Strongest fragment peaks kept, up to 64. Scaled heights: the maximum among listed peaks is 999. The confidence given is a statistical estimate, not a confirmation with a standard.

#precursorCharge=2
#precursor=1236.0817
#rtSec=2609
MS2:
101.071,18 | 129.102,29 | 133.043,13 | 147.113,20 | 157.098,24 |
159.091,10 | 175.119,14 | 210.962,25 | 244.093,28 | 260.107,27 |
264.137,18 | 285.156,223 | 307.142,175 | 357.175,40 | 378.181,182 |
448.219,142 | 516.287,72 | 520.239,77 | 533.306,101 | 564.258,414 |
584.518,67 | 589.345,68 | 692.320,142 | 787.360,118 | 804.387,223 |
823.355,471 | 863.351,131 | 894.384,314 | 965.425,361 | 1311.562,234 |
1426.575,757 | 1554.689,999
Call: GVQYLNEIKDSC[Carbamidomethyl]VAAMQWAC[Carbamidomethyl]K (99%)
Mods: carbamidomethylation on C12 and carbamidomethylation on C20; Formula: C106H167N29O33S3; Theoretical neutral mass: 2470.1443 Da; Matched intensity: 91%; Bonds covered: 15 of 20; Source protein: Elongation factor Tu, chloroplastic (PPAR00522_LOCUS3207, A0A6U0UDS7)
Fragment assignments: [(101.071, "imm(Q)"), (129.102, "a2+"), (133.043, "imm(C(cam))"), (147.113, "y1+"), (157.098, "b2+"), (159.091, "imm(W)"), (244.093, "int(NE)"), (260.107, "int(C[Carbamidomethyl]V)"), (285.156, "b3+"), (307.142, "y2+"), (357.175, "int(LNE)"), (378.181, "y3+"), (448.219, "b4+"), (520.239, "int(YLNE)"), (564.258, "y4+"), (692.320, "y5+"), (787.360, "b7-NH3+"), (804.387, "b7+"), (823.355, "y6+"), (894.384, "y7+"), (965.425, "y8+"), (1311.562, "y11+"), (1426.575, "y12+"), (1554.689, "y13+")]

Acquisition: Sample source (organism): Polytomella sp. SAG 198.80. Sample conditions: strain: SAG 198.80; material: cells; medium: HBP medium with butyrate (1 gC/L); time: exponential growth phase. The peptides result from digestion with trypsin. Data were collected on Q Exactive HF.